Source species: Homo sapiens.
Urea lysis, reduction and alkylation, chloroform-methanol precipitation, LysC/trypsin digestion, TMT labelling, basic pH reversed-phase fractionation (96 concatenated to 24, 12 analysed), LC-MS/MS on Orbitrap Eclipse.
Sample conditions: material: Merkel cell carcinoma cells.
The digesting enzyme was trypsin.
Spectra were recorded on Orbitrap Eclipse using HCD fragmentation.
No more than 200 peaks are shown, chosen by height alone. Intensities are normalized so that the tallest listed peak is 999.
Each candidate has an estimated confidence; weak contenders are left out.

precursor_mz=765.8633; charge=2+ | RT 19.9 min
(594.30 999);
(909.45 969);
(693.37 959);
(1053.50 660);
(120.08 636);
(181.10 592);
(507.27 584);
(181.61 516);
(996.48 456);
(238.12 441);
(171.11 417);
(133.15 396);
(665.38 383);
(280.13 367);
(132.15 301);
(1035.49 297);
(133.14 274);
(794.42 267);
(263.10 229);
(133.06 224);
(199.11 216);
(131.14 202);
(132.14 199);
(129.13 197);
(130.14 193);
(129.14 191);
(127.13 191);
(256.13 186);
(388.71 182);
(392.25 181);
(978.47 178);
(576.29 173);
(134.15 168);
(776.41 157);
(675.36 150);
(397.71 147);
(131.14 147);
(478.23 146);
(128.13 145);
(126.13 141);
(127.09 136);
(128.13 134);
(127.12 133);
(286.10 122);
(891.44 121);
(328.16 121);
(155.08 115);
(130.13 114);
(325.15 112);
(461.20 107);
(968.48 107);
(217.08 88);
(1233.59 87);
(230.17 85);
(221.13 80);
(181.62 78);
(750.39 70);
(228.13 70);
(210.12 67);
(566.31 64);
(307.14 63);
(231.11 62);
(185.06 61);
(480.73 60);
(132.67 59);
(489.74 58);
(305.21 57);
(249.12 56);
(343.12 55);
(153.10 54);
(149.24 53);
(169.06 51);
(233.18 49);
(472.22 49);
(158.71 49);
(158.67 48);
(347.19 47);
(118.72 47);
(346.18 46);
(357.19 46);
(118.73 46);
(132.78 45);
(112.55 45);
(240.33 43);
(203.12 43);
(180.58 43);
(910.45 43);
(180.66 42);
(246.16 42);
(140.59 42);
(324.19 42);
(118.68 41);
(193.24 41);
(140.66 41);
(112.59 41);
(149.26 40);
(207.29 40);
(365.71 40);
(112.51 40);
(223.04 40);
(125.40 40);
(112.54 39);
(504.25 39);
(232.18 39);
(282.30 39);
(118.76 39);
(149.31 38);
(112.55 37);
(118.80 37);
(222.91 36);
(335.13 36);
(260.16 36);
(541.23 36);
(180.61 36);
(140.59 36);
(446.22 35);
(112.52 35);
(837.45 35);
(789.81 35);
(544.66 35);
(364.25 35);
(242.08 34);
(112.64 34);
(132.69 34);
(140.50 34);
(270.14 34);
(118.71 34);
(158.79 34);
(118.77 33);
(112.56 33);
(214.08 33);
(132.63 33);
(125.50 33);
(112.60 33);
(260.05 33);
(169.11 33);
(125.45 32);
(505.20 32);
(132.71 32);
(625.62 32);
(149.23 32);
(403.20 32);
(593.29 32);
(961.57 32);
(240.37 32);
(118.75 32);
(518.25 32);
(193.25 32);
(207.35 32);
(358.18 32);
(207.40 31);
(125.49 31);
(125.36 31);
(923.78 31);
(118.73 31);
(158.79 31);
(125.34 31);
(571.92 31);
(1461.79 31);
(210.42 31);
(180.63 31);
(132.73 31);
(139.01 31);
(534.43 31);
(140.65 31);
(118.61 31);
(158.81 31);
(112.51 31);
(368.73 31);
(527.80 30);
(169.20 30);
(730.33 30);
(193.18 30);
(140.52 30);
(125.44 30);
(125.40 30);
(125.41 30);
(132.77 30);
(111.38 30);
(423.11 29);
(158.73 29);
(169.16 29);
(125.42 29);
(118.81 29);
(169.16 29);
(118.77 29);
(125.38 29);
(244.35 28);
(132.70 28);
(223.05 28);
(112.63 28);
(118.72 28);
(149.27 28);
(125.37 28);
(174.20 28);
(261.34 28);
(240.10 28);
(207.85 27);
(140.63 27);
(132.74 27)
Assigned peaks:
| m/z | ion |
|---|---|
| 120.08 | imm. F |
| 126.13 | tag reporter |
| 127.09 | int GP-CO |
| 127.12 | tag reporter |
| 127.13 | tag reporter |
| 128.13 | tag reporter |
| 128.13 | tag reporter |
| 129.13 | tag reporter |
| 129.14 | tag reporter |
| 130.13 | tag reporter |
| 130.14 | tag reporter |
| 131.14 | tag reporter |
| 131.14 | tag reporter |
| 132.14 | tag reporter |
| 132.15 | tag reporter |
| 133.14 | tag reporter |
| 133.15 | tag reporter |
| 134.15 | tag reporter |
| 155.08 | int GP |
| 171.11 | int PT-CO |
| 181.10 | int PT-H2O |
| 199.11 | int PT |
| 217.08 | int TD |
| 221.13 | int TF-CO |
| 231.11 | int TF-H2O |
| 238.12 | int GPT-H2O |
| 249.12 | int TF |
| 256.13 | int GPT |
| 263.10 | y2-NH3 |
| 280.13 | y2 |
| 305.21 | tag ion |
| 328.16 | int PTF-H2O |
| 346.18 | int PTF |
| 364.25 | a1 |
| 392.25 | b1 |
| 403.20 | int GPTF |
| 461.20 | y4-NH3 |
| 478.23 | y4 |
| 507.27 | b2 |
| 566.31 | a3 |
| 576.29 | b3-H2O |
| 594.30 | b3 |
| 665.38 | a4 |
| 675.36 | b4-H2O |
| 693.37 | b4 |
| 776.41 | b5-H2O |
| 794.42 | b5 |
| 891.44 | b6-H2O |
| 909.45 | b6 |
| 910.45 | b6 isotope |
| 968.48 | a7 |
| 978.47 | b7-H2O |
| 996.48 | b7 |
| 1035.49 | b8-H2O |
| 1053.50 | b8 |
| 1233.59 | b10-H2O |
Sequence: (+304.21)-SDSVTDSGPTFN
ID confidence: 0.99
Formula: C58[13C]7H100N14[15N]2O26; Theoretical neutral mass: 1529.7170 Da; Error: -3.2 ppm; Matched intensity: 69%; Bonds covered: 9 of 11; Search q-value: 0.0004; Neutral mass: 1529.712 Da; Order taken from the database: P9-T10, F11-N12